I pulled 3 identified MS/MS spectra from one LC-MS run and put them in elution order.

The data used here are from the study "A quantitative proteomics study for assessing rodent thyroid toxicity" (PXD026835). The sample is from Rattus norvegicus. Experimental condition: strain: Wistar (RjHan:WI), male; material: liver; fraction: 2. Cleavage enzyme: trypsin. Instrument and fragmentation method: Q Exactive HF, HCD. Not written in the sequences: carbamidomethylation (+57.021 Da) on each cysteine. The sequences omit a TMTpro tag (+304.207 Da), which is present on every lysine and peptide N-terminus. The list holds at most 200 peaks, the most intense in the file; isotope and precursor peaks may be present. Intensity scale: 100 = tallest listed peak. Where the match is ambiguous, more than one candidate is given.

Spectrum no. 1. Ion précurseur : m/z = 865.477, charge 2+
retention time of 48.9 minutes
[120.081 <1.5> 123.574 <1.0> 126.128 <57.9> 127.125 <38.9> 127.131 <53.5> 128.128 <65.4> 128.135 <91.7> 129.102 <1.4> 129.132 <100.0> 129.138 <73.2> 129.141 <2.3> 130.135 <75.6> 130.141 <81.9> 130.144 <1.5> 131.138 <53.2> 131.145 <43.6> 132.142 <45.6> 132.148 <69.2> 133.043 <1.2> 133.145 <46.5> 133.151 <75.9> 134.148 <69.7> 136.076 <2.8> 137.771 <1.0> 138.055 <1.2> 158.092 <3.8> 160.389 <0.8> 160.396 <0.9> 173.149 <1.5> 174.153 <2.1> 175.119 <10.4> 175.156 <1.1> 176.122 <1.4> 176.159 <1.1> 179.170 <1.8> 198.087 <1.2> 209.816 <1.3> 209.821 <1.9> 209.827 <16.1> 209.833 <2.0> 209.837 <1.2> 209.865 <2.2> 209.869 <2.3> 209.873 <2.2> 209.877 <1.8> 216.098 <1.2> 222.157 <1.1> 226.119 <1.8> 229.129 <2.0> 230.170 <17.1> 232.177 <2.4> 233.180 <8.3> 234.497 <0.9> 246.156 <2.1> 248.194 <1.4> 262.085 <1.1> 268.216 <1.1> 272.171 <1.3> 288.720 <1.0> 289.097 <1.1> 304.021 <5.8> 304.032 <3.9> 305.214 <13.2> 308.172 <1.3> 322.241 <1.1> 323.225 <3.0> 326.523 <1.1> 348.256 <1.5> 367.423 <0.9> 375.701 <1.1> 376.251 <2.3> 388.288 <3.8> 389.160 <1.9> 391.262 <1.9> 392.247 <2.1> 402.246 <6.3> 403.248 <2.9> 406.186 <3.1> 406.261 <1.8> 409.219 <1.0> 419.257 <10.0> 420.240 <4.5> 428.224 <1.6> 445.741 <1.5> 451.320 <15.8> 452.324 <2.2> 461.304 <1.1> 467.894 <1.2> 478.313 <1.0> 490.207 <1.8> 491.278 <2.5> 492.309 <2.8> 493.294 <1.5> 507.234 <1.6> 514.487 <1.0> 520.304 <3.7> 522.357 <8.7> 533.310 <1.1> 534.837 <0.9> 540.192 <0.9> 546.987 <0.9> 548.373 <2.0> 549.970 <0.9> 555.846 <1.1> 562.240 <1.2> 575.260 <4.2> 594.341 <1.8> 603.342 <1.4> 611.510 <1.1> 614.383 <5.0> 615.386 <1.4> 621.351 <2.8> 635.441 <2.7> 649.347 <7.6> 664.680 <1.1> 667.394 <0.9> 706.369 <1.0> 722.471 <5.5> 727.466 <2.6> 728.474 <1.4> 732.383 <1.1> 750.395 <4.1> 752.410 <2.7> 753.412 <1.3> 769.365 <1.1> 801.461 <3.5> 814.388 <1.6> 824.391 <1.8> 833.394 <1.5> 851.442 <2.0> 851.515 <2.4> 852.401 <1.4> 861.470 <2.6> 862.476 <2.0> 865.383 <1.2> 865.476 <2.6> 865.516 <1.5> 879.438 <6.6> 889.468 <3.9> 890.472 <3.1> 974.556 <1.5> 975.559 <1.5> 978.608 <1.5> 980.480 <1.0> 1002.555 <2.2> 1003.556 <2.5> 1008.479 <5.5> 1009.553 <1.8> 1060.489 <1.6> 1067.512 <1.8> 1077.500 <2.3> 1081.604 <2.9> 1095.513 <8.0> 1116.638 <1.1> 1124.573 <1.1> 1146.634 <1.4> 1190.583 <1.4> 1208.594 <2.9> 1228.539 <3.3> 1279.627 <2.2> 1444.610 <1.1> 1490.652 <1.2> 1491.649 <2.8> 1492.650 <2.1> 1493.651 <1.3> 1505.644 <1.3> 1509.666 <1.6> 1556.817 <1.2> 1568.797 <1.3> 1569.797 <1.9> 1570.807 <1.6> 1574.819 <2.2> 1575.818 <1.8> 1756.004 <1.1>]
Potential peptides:
1. NTETEESLAK | confident, 99%
Backbone bonds with an ion: 9 of 9; From protein: Guanylate kinase (Guk1, A6HEY0); Order not fixed by the main ion series: none
Assignments:
  129.132 tag reporter
  128.135 tag reporter
  130.141 tag reporter
  133.151 tag reporter
  130.135 tag reporter
  129.138 tag reporter
  134.148 tag reporter
  132.148 tag reporter
  128.128 tag reporter
  126.128 tag reporter
  127.131 tag reporter
  131.138 tag reporter
  133.145 tag reporter
  132.142 tag reporter
  131.145 tag reporter
  127.125 tag reporter
  451.320 y1
  305.214 whole tag
  419.257 b1
  522.357 y2
  1095.513 b7
  649.347 b3
  879.438 b5
  1008.479 b6
  722.471 y4
  750.395 b4
  520.304 b2
  1081.604 y7
  1208.594 b8
  492.309 a2
  621.351 a3
  635.441 y3
  865.476 precursor^2
  851.515 y5
  1077.500 b7-18
  129.141 tag reporter
  452.324 y1 iso1
  1279.627 b9
  851.442 a5
  391.262 a1
  1067.512 a7
  130.144 tag reporter
  1190.583 b8-18
  732.383 b4-18
  980.480 a6
Further peaks fit a co-eluting peptide: STTTGHLIYK/2 at m/z 865.01, with b2 493.294, b3 594.341, y2 614.383, y3 727.466, b5 752.410, b6 889.468, b7 1002.555

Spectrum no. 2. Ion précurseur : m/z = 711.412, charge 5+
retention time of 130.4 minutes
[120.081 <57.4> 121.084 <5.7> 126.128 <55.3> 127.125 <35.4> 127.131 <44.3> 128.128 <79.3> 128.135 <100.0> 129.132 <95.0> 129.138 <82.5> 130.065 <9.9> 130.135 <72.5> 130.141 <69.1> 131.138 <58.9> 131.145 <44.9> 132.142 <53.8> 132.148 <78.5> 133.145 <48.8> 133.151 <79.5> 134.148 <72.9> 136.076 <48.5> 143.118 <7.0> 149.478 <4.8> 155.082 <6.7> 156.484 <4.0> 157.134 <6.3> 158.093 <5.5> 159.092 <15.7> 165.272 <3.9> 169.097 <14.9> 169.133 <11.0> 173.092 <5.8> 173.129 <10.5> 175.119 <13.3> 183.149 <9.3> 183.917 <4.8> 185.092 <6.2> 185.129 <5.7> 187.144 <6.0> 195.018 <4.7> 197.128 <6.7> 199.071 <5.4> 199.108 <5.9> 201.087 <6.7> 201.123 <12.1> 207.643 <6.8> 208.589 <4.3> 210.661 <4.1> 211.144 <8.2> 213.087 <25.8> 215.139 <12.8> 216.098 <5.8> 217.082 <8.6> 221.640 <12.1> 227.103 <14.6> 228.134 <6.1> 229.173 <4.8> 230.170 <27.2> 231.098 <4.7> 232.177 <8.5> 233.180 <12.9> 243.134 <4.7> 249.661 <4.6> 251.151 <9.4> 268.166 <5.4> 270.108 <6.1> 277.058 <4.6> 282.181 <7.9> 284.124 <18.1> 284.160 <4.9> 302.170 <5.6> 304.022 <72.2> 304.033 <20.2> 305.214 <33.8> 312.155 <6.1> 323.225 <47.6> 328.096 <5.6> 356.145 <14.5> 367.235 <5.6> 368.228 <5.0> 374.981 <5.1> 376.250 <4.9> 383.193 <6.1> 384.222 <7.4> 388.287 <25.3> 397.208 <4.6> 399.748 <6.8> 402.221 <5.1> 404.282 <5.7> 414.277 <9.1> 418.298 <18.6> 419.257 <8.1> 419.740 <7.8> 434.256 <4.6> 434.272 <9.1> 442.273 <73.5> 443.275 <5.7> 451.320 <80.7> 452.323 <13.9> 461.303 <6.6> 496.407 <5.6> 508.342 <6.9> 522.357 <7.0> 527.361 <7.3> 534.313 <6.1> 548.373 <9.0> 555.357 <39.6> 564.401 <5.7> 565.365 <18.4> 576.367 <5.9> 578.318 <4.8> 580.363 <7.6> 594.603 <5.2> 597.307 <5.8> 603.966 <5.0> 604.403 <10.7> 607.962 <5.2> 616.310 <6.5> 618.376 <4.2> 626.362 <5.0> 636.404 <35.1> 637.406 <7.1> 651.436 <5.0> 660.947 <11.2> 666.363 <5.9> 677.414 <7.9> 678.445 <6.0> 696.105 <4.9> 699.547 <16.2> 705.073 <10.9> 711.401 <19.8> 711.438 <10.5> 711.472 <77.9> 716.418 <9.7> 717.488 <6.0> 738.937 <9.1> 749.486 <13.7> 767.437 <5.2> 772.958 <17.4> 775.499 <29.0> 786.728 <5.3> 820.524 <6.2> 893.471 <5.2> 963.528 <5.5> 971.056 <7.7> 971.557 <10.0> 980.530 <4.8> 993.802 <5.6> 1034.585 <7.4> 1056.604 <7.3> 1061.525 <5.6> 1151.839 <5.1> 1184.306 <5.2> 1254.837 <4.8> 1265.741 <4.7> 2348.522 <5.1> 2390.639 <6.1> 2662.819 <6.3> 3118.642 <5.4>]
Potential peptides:
1. HIPDAPEEFISELAEHLIKPLNK | confident, 99%
Backbone bonds with an ion: 12 of 22; Order not fixed by the main ion series: P3-D4, P6-E8, F9-H16
Assignments:
  128.135 tag reporter
  129.132 tag reporter
  129.138 tag reporter
  451.320 y1
  133.151 tag reporter
  128.128 tag reporter
  132.148 tag reporter
  442.273 b1
  134.148 tag reporter
  130.135 tag reporter
  130.141 tag reporter
  131.138 tag reporter
  120.081 imm(F)
  126.128 tag reporter
  132.142 tag reporter
  133.145 tag reporter
  131.145 tag reporter
  127.131 tag reporter
  555.357 b2
  127.125 tag reporter
  305.214 whole tag
  775.499 y4
  565.365 y2
  284.124 internal-PDA
  356.145 internal-PEE
  452.323 y1 iso1
  221.640 b1^2
  660.947 y6^2
  604.403 y5^2
  414.277 a1
  419.740 b5^2
  384.222 b4^2
  527.361 a2
  717.488 y7^2
  678.445 y3
  597.307 b8^2
  443.275 b1 iso1
  121.084 imm(F) iso1
  767.437 b4
  397.208 internal-IPDA

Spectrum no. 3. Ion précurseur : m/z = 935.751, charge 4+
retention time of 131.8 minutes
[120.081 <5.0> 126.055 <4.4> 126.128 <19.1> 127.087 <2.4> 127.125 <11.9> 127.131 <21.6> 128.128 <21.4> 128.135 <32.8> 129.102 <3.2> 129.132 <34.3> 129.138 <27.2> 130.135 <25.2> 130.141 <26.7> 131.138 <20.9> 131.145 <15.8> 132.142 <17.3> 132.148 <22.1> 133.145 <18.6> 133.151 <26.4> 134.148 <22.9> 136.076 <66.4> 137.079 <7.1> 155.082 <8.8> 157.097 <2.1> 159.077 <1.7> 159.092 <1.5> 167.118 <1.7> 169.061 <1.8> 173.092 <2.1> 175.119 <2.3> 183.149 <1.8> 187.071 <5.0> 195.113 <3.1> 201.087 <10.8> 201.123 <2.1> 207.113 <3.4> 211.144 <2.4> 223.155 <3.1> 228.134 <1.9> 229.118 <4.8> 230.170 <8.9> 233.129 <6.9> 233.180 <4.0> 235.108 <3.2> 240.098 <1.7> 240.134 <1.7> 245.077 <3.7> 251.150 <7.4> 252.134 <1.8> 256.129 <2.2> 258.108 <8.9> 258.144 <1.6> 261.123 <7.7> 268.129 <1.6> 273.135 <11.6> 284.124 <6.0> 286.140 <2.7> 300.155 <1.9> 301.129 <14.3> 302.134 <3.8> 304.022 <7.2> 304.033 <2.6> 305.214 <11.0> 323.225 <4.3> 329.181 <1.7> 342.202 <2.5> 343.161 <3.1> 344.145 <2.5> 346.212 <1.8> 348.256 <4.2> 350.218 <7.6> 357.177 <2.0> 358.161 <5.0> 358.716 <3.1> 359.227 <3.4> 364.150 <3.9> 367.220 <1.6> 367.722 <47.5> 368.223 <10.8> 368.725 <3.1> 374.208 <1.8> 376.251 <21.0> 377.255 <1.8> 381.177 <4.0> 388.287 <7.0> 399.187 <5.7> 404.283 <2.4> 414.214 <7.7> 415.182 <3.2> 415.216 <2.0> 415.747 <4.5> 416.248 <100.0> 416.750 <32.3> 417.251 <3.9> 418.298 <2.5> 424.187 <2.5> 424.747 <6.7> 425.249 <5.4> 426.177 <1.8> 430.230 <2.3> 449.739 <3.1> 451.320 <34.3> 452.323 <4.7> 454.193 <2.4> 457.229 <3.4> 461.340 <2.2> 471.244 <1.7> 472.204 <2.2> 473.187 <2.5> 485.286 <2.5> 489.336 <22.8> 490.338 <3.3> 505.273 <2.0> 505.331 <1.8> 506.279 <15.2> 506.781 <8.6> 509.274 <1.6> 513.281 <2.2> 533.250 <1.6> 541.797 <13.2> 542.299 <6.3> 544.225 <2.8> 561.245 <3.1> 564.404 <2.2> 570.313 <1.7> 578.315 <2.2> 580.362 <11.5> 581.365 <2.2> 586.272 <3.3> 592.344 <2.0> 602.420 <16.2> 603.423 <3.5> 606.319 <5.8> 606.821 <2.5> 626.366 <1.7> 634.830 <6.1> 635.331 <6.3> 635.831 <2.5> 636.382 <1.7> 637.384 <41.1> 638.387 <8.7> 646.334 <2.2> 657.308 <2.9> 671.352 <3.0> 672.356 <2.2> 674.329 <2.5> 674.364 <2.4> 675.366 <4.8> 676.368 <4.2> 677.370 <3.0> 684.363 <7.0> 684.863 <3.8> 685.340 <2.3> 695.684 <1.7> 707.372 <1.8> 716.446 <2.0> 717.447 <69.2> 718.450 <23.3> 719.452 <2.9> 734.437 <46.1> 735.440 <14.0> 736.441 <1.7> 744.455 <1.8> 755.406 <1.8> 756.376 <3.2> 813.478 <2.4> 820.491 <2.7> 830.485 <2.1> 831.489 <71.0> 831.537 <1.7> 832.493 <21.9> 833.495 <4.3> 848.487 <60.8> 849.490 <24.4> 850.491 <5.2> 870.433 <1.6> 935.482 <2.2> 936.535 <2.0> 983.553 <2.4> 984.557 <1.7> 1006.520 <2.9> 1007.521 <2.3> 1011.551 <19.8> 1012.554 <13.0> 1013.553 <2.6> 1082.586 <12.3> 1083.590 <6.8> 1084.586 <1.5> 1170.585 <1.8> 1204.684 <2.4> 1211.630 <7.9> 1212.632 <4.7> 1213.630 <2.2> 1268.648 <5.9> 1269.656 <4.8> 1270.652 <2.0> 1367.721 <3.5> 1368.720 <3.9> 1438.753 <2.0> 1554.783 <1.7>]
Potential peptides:
1. ALIDMYAEGVADLDEIVLHYPYIPPGEK | confident, 99%
Backbone bonds with an ion: 17 of 27; From protein: Glutathione S-transferase alpha-3 (Gsta3, P04904); Order not fixed by the main ion series: D12-Y20, P21-I23
Assignments:
  416.248 y5^2
  831.489 y5
  717.447 b4
  136.076 imm(Y)
  848.487 b5
  367.722 y4^2
  734.437 y4
  637.384 y3
  451.320 y1
  129.132 tag reporter
  128.135 tag reporter
  416.750 y5^2 iso1
  129.138 tag reporter
  130.141 tag reporter
  133.151 tag reporter
  130.135 tag reporter
  849.490 b5 iso1
  718.450 b4 iso1
  134.148 tag reporter
  489.336 b2
  132.148 tag reporter
  832.493 y5 iso1
  127.131 tag reporter
  128.128 tag reporter
  376.251 b1
  131.138 tag reporter
  1011.551 b6
  126.128 tag reporter
  133.145 tag reporter
  132.142 tag reporter
  602.420 b3
  131.145 tag reporter
  301.129 internal-HY
  735.440 y4 iso1
  1012.554 b6 iso1
  1082.586 b7
  127.125 tag reporter
  273.135 internal-HY-28
  580.362 y2
  305.214 whole tag
  368.223 y4^2 iso1
  201.087 internal-AE
  258.108 internal-AEG
  155.082 internal-PG
  638.387 y3 iso1
  1211.630 b8
  261.123 internal-YP
  414.214 internal-LHY
  350.218 internal-VLH
  251.150 internal-LH
  137.079 imm(Y) iso1
  233.129 internal-YP-28
  1083.590 b7 iso1
  284.124 internal-PGE
  1268.648 b9
  850.491 b5 iso2
  358.161 internal-LDE
  187.071 internal-EG
  229.118 internal-ID
  1269.656 b9 iso1
  452.323 y1 iso1
  1212.632 b8 iso1
  833.495 y5 iso2
  348.256 a1
  381.177 internal-PPGE
  417.251 y5^2 iso2
  364.150 internal-YAE
  1368.720 b10 iso1
  302.134 internal-HY iso1
  245.077 internal-DE
  1367.721 b10
  603.423 b3 iso1
  207.113 internal-YA-28
  457.229 internal-DEIV
  490.338 b2 iso1
  415.182 internal-ADLD
  129.102 internal-GV-28
  235.108 internal-YA
  223.155 internal-LH-28
  368.725 y4^2 iso2
  195.113 internal-PP
  343.161 internal-GVAD
  358.716 y4-18^2
  561.245 internal-HYPY
  719.452 b4 iso2
  286.140 internal-EGV
  820.491 a5
  1013.553 b6 iso2
  342.202 internal-LID
  344.145 internal-DLD
  473.187 internal-DLDE
  424.187 internal-YPY
  813.478 y5-18
  1204.684 y8
  983.553 a6
  127.087 internal-PG-28
  211.144 internal-IP
  581.365 y2 iso1
  513.281 internal-VLHY
  1213.630 b8 iso2
  461.340 a2
  157.097 internal-GV
  173.092 internal-AE-28
  201.123 internal-ID-28
  1270.652 b9 iso2
  415.216 internal-LHY iso1
  357.177 internal-AEGV
  1438.753 b11
  228.134 internal-GVA
  300.155 internal-ADL
  169.061 internal-EG-18
  252.134 internal-PPG
  374.208 internal-PYI
  377.255 b1 iso1
  183.149 internal-IP-28
  736.441 y4 iso2
  167.118 internal-PP-28
  240.098 internal-AEG-18
  471.244 internal-LDEI
  984.557 a6 iso1
  159.077 internal-EG-28
  268.129 internal-EGV-18
  1084.586 b7 iso2